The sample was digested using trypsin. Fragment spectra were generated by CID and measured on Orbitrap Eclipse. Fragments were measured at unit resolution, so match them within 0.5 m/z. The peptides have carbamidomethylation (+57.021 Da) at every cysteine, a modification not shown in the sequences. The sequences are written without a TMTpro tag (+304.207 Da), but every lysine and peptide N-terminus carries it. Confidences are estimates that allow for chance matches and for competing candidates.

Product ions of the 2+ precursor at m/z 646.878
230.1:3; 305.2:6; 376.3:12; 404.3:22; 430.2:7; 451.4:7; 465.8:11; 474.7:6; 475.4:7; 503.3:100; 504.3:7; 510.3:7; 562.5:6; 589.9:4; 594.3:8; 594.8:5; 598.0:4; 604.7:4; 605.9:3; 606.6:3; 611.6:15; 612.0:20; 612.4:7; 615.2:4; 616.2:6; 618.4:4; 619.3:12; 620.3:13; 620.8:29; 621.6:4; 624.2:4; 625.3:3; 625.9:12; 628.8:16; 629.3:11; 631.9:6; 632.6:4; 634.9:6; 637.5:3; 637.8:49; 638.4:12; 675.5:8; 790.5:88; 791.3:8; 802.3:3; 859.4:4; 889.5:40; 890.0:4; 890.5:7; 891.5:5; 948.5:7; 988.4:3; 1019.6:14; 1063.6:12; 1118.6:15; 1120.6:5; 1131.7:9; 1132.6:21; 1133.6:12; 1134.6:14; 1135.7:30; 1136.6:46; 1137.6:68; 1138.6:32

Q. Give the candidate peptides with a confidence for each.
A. VSAIDSAAVR
Estimated confidence: 99%

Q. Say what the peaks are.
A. a1+ (376.3), b1+ (404.3), y5+ (503.3), y5+ isotope (504.3), b3+ (562.5), y6+ (618.4), prec-H2O++ (637.8), b4+ (675.5), b5+ (790.5), b5+ isotope (791.3), b6-H2O+ (859.4), y9+ (889.5), b7+ (948.5), b8+ (1019.6), b9+ (1118.6)

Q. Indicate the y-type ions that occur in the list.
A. y5, y6 and y9.